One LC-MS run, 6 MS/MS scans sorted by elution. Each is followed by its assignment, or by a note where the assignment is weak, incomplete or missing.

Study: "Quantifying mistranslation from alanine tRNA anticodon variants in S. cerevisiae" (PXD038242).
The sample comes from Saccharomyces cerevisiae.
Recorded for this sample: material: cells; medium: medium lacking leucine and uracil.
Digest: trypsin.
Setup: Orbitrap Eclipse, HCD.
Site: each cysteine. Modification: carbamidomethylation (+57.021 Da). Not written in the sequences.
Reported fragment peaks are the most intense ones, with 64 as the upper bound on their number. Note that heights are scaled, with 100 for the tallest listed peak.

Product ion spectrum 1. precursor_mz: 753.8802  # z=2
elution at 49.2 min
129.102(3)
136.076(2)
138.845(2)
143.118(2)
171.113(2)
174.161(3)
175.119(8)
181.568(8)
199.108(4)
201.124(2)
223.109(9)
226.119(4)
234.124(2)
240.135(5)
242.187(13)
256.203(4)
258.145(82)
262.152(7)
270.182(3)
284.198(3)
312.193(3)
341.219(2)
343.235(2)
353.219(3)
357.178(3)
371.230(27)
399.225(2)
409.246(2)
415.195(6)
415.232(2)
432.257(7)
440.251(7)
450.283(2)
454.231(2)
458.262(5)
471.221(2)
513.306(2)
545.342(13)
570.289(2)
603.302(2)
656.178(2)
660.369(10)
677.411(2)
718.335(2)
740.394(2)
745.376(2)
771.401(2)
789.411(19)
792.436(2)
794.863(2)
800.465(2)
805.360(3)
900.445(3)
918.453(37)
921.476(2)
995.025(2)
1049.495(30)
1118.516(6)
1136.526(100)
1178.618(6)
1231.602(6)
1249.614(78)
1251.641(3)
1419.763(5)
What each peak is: [(175.12, "y1 +R"), (262.15, "y2 +S"), (432.26, "y3 +K(ac)"), (545.34, "y4 +L"), (660.37, "y5 +D"), (789.41, "y6 +E"), (918.45, "y7 +E"), (1049.50, "y8 +M"), (1136.53, "y9 +S"), (1249.61, "y10 +L"), (258.15, "b2 +SK(ac)"), (371.23, "b3 +L"), (458.26, "b4 +S"), (415.23, "y3-NH3"), (771.40, "y6-H2O"), (900.45, "y7-H2O"), (1118.52, "y9-H2O"), (1231.60, "y10-H2O"), (240.14, "b2-H2O"), (353.22, "b3-H2O"), (440.25, "b4-H2O"), (415.20, "b7-H2O²⁺"), (343.24, "a3"), (201.12, "LS internal"), (256.20, "K(ac)L-CO internal"), (284.20, "K(ac)L internal"), (399.23, "DLK(ac) internal"), (143.12, "imm(K(ac))")]
Possible sequences:
1. SK(ac)LSMEEDLK(ac)SR (90%)
PTMs: acetylation on K2 and acetylation on K10 | Molecular formula: C62H107N17O24S | Taxon: Saccharomyces cerevisiae

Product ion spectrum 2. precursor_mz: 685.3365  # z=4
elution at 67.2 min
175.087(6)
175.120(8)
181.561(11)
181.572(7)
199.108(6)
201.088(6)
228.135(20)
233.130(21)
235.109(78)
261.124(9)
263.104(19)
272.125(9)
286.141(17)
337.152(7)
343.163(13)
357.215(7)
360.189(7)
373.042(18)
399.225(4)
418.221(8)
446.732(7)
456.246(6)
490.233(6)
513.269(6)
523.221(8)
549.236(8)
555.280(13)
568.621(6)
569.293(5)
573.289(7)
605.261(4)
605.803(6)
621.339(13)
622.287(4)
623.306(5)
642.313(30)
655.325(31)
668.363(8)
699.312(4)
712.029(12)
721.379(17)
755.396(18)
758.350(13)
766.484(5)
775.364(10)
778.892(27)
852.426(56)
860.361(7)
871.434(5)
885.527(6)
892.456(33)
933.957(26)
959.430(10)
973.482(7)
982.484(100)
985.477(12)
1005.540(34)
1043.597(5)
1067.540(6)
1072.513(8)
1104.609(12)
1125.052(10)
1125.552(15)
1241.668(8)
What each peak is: [(175.12, "y1 +R"), (418.22, "y3 +GW"), (555.28, "y4 +H"), (642.31, "y5 +S"), (755.40, "y6 +I"), (892.46, "y7 +H"), (446.73, "y7²⁺"), (1005.54, "y8 +I"), (1104.61, "y9 +V"), (1241.67, "y10 +H"), (621.34, "y10²⁺"), (721.38, "y12²⁺ +AE"), (778.89, "y13²⁺ +D"), (852.43, "y14²⁺ +F"), (568.62, "y14³⁺"), (933.96, "y15²⁺ +Y"), (982.48, "y16²⁺ +P"), (655.33, "y16³⁺"), (1067.54, "y17²⁺ +K(ac)"), (712.03, "y17³⁺"), (1125.05, "y18²⁺ +D"), (263.10, "b2 +DF"), (490.23, "b4 +GK(ac)"), (605.26, "b5 +D"), (775.36, "b6 +K(ac)"), (973.48, "y16-H2O²⁺"), (235.11, "a2"), (201.09, "AE internal"), (228.14, "GK(ac) internal"), (233.13, "PY-CO internal"), (261.12, "PY internal"), (286.14, "K(ac)D internal"), (343.16, "GK(ac)D internal"), (456.25, "K(ac)DK(ac) internal"), (513.27, "GK(ac)DK(ac) internal"), (523.22, "PYFD internal"), (1125.55, "y18²⁺ iso1")]
Possible sequences:
1. DFGK(ac)DK(ac)PYFDAEHVIHISHGWR (85%)
PTMs: acetylation on K4 and acetylation on K6 | Molecular formula: C127H176N34O35 | Taxon: Saccharomyces cerevisiae

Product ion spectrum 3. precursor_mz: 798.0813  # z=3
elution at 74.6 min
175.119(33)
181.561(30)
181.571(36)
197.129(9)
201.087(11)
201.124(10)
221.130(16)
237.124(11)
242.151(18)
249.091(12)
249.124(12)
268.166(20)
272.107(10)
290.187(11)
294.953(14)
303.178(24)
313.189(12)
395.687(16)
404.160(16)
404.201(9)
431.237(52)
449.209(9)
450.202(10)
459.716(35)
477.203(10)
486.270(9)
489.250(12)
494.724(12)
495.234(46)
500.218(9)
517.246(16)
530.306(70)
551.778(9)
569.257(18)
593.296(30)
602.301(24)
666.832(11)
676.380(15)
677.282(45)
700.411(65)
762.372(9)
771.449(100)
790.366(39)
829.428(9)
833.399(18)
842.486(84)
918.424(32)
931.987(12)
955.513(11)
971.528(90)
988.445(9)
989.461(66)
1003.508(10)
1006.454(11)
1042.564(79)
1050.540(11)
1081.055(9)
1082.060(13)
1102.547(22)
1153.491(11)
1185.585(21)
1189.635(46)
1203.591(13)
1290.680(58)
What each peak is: [(175.12, "y1 +R"), (303.18, "y2 +Q"), (431.24, "y3 +Q"), (530.31, "y4 +V"), (700.41, "y5 +K(ac)"), (771.45, "y6 +A"), (842.49, "y7 +A"), (971.53, "y8 +E"), (486.27, "y8²⁺"), (1042.56, "y9 +A"), (1189.64, "y10 +F"), (1290.68, "y11 +T"), (249.09, "b2 +TM(ox)"), (677.28, "b5 +EEK(ac)"), (790.37, "b6 +L"), (395.69, "b6²⁺"), (918.42, "b7 +Q"), (459.72, "b7²⁺"), (989.46, "b8 +A"), (495.23, "b8²⁺"), (1102.55, "b9 +I"), (551.78, "b9²⁺"), (1203.59, "b10 +T"), (602.30, "b10²⁺"), (1185.59, "b10-H2O"), (593.30, "b10-H2O²⁺"), (666.83, "b11-H2O²⁺"), (762.37, "a6"), (201.09, "AE internal"), (221.13, "TF-CO internal"), (242.15, "LQ internal"), (249.12, "TF internal"), (313.19, "LQA internal")]
Possible sequences:
1. TM(ox)EEK(ac)LQAITFAEAAK(ac)VQQR (55%)

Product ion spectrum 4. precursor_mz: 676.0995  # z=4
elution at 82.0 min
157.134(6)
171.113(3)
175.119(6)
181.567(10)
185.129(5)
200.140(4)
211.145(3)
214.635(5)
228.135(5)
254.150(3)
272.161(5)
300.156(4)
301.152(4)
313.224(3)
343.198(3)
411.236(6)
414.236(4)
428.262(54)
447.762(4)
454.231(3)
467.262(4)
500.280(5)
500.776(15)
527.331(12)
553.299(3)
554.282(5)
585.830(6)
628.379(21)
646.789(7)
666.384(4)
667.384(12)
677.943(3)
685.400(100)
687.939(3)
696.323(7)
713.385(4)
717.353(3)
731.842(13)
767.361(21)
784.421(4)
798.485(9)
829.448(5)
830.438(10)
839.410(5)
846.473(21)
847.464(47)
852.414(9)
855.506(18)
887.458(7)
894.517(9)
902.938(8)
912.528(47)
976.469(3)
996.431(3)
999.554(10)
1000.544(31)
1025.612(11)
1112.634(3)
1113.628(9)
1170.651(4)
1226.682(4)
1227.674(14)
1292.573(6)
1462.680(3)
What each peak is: [(175.12, "y1 +R"), (554.28, "y4 +TMF"), (839.41, "y6 +DK(ac)"), (976.47, "y7 +H"), (1292.57, "y10 +DNS"), (646.79, "y10²⁺"), (696.32, "y11²⁺ +V"), (1462.68, "y12 +A"), (731.84, "y12²⁺"), (767.36, "y13²⁺ +A"), (852.41, "y14²⁺ +K(ac)"), (902.94, "y15²⁺ +T"), (185.13, "b2 +LA"), (272.16, "b3 +S"), (343.20, "b4 +A"), (414.24, "b5 +A"), (713.39, "b8 +ALD"), (784.42, "b9 +A"), (254.15, "b3-H2O"), (467.26, "b6-H2O"), (157.13, "a2")]
Possible sequences:
1. LASAAALDALTK(ac)AAVDNSHDK(ac)TMFR (90%)
PTMs: acetylation on K12 and acetylation on K21 | Molecular formula: C116H189N33O39S | Taxon: Saccharomyces cerevisiae

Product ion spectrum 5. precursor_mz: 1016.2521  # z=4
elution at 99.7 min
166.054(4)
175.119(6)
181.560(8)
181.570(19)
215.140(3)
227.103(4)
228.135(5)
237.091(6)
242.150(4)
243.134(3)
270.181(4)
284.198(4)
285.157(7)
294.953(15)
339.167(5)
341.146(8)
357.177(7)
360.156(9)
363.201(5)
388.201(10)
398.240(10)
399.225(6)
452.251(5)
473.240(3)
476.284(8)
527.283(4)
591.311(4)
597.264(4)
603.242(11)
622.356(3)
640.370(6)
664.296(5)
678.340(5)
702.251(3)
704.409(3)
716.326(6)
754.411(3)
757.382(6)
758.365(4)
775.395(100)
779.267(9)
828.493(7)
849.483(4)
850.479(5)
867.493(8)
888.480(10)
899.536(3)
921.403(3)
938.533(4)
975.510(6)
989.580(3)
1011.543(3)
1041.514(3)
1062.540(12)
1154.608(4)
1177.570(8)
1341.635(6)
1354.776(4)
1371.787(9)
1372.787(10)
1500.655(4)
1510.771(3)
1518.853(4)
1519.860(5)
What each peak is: [(175.12, "y1 +R"), (363.20, "y3 +TS"), (476.28, "y4 +L"), (591.31, "y5 +D"), (678.34, "y6 +S"), (775.40, "y7 +P"), (388.20, "y7²⁺"), (888.48, "y8 +I"), (975.51, "y9 +S"), (1062.54, "y10 +S"), (1177.57, "y11 +D"), (1500.66, "y13 +CY"), (243.13, "b2 +EI"), (357.18, "b3 +N"), (640.37, "b5 +LK(ac)"), (754.41, "b6 +N"), (867.49, "b7 +I"), (938.53, "b8 +A"), (1510.77, "b13"), (757.38, "y7-H2O"), (758.37, "y7-NH3"), (339.17, "b3-H2O"), (452.25, "b4-H2O"), (622.36, "b5-H2O"), (849.48, "b7-H2O"), (215.14, "a2"), (227.10, "PE internal"), (228.14, "IN internal"), (284.20, "LK(ac) internal"), (285.16, "K(ac)N internal"), (341.15, "NPE internal"), (398.24, "NLK(ac) internal"), (527.28, "NEIK(ac) internal"), (779.27, "PENCYD internal")]
Possible sequences:
1. EINLK(ac)NIASLENEIK(ac)NISNPENCYDSSIPSDLTSR (90%)
PTMs: acetylation on K5 and acetylation on K15 | Molecular formula: C171H277N47O65S | Taxon: Saccharomyces cerevisiae

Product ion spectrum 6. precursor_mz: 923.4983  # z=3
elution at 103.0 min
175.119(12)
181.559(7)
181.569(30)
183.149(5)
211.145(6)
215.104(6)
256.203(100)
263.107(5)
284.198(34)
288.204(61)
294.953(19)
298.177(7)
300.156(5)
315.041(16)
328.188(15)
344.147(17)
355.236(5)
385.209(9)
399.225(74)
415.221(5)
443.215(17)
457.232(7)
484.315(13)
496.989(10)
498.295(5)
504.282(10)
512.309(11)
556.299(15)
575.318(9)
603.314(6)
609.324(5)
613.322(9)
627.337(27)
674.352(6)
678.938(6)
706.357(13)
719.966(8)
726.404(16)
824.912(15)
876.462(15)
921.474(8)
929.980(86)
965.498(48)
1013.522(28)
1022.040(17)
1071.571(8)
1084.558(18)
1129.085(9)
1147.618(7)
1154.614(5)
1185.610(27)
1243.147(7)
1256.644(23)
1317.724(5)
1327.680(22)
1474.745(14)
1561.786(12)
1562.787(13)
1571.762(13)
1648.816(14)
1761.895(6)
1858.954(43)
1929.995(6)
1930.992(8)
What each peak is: [(175.12, "y1 +R"), (288.20, "y2 +I"), (504.28, "y4 +TD"), (575.32, "y5 +A"), (706.36, "y6 +M"), (876.46, "y7 +K(ac)"), (1013.52, "y8 +H"), (1084.56, "y9 +A"), (1185.61, "y10 +T"), (1256.64, "y11 +A"), (1327.68, "y12 +A"), (1474.75, "y13 +F"), (1561.79, "y14 +S"), (1648.82, "y15 +S"), (824.91, "y15²⁺"), (1761.90, "y16 +L"), (1858.95, "y17 +P"), (929.98, "y17²⁺"), (1930.00, "y18 +A"), (965.50, "y18²⁺"), (1022.04, "y19²⁺ +L"), (1071.57, "y20²⁺ +V"), (1129.09, "y21²⁺ +D"), (1243.15, "y23²⁺ +DI"), (284.20, "b2 +K(ac)I"), (399.23, "b3 +D"), (512.31, "b4 +I"), (627.34, "b5 +D"), (726.40, "b6 +V"), (921.47, "y17-NH3²⁺"), (609.32, "b5-H2O"), (256.20, "a2"), (484.32, "a4"), (183.15, "PL-CO internal"), (211.15, "PL internal"), (215.10, "DV internal"), (298.18, "PLS internal"), (328.19, "IDV internal"), (344.15, "DID internal"), (385.21, "PLSS internal"), (443.22, "DIDV internal"), (457.23, "IDID internal"), (603.31, "PLSSFA internal"), (1562.79, "y14 iso1"), (1930.99, "y18 iso1")]
Possible sequences:
1. K(ac)IDIDVLAPLSSFAATAHK(ac)MATDIR (90%)
PTMs: acetylation on K1 and acetylation on K19 | Molecular formula: C123H202N32O38S | Taxon: Saccharomyces cerevisiae